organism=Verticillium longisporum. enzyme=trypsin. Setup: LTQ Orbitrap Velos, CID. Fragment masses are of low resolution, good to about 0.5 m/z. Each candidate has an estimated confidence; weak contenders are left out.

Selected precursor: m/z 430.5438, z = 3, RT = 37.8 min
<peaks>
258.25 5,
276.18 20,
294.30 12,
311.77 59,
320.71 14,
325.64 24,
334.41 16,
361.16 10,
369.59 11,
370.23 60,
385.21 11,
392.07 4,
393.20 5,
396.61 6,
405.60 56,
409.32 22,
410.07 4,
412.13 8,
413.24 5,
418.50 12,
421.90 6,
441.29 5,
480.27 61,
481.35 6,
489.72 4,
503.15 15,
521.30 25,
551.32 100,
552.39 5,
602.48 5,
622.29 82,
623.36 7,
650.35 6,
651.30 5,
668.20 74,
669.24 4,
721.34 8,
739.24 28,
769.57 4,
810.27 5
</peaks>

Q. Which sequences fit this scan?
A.
* QGAYTFAAADFK - 99%

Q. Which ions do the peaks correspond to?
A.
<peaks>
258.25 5 [unassigned],
276.18 20 [y2-H2O or y5++],
294.30 12 [y2],
311.77 59 [y6++],
320.71 14 [unassigned],
325.64 24 [b6-H2O++],
334.41 16 [unassigned],
361.16 10 [b7-H2O++],
369.59 11 [unassigned],
370.23 60 [b7++],
385.21 11 [y7++],
392.07 4 [unassigned],
393.20 5 [unassigned],
396.61 6 [unassigned],
405.60 56 [b8++],
409.32 22 [y3],
410.07 4 [unassigned],
412.13 8 [unassigned],
413.24 5 [unassigned],
418.50 12 [unassigned],
421.90 6 [unassigned],
441.29 5 [b9++],
480.27 61 [y4],
481.35 6 [y4 M+1],
489.72 4 [b10-H2O++],
503.15 15 [b5-H2O],
521.30 25 [b5],
551.32 100 [y5],
552.39 5 [y5 M+1],
602.48 5 [unassigned],
622.29 82 [y6],
623.36 7 [y6 M+1],
650.35 6 [b6-H2O],
651.30 5 [unassigned],
668.20 74 [b6],
669.24 4 [b6 M+1],
721.34 8 [b7-H2O],
739.24 28 [b7],
769.57 4 [y7],
810.27 5 [b8]
</peaks>

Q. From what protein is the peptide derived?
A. Ecp2 effector protein-like domain-containing protein (HYQ45_001382, A0A8I2ZZF3), residues 113 to 124 (not unique: other genes encoding it, 1).

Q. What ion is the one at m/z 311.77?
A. m/z 311.77 represents y6++, namely the last 6 residues (AAADFK), charge 2+.